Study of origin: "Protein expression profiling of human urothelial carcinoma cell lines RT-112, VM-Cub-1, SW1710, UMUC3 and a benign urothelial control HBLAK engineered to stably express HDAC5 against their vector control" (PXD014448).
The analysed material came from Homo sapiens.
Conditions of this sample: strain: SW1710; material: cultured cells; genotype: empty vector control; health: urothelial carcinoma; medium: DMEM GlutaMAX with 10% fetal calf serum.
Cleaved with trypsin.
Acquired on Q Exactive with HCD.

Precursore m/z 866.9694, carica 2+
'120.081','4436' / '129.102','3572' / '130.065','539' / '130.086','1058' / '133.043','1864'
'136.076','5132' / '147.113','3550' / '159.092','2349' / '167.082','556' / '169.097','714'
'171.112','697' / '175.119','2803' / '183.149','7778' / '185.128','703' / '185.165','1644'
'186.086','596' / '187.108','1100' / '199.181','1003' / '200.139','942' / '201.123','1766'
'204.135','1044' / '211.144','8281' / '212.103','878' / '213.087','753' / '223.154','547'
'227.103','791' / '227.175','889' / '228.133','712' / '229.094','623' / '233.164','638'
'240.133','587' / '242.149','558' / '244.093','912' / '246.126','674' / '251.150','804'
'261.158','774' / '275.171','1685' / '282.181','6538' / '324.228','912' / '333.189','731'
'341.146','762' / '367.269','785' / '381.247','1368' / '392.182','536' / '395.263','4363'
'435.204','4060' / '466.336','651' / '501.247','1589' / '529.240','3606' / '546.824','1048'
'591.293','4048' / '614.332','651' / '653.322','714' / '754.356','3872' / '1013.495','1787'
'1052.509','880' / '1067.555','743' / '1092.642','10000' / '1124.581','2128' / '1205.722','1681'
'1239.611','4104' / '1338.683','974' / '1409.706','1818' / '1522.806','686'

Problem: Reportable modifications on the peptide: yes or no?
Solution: Yes, the peptide bears deamidation on N6 and carbamidomethylation on C14.

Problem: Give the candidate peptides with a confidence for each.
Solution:
* LPIAVN(deam)GSLIYGVC(cam)AGK (firm, 99%)

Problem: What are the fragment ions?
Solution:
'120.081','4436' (unassigned) / '129.102','3572' (y1-H2O) / '130.065','539' (unassigned) / '130.086','1058' (y1-NH3) / '133.043','1864' (Imm-C(cam))
'136.076','5132' (Imm-Y) / '147.113','3550' (y1) / '159.092','2349' (unassigned) / '167.082','556' (unassigned) / '169.097','714' (unassigned)
'171.112','697' (internal-AV) / '175.119','2803' (unassigned) / '183.149','7778' (a2) / '185.128','703' (internal-IA) / '185.165','1644' (unassigned)
'186.086','596' (unassigned) / '187.108','1100' (y2-NH3) / '199.181','1003' (internal-LI-CO) / '200.139','942' (unassigned) / '201.123','1766' (internal-SL)
'204.135','1044' (y2) / '211.144','8281' (b2) / '212.103','878' (unassigned) / '213.087','753' (unassigned) / '223.154','547' (unassigned)
'227.103','791' (unassigned) / '227.175','889' (internal-LI) / '228.133','712' (unassigned) / '229.094','623' (unassigned) / '233.164','638' (unassigned)
'240.133','587' (unassigned) / '242.149','558' (unassigned) / '244.093','912' (unassigned) / '246.126','674' (unassigned) / '251.150','804' (unassigned)
'261.158','774' (unassigned) / '275.171','1685' (y3) / '282.181','6538' (internal-PIA) / '324.228','912' (b3) / '333.189','731' (unassigned)
'341.146','762' (unassigned) / '367.269','785' (a4) / '381.247','1368' (internal-PIAV) / '392.182','536' (unassigned) / '395.263','4363' (b4)
'435.204','4060' (y4) / '466.336','651' (unassigned) / '501.247','1589' (unassigned) / '529.240','3606' (unassigned) / '546.824','1048' (unassigned)
'591.293','4048' (y6) / '614.332','651' (unassigned) / '653.322','714' (unassigned) / '754.356','3872' (y7) / '1013.495','1787' (unassigned)
'1052.509','880' (unassigned) / '1067.555','743' (y10) / '1092.642','10000' (unassigned) / '1124.581','2128' (y11) / '1205.722','1681' (unassigned)
'1239.611','4104' (y12) / '1338.683','974' (y13) / '1409.706','1818' (y14) / '1522.806','686' (y15)

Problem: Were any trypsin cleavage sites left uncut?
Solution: The peptide contains none.

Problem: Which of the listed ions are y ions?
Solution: y1, y2, y3, y4, y6, y7, y10, y11, y12, y13, y14 and y15.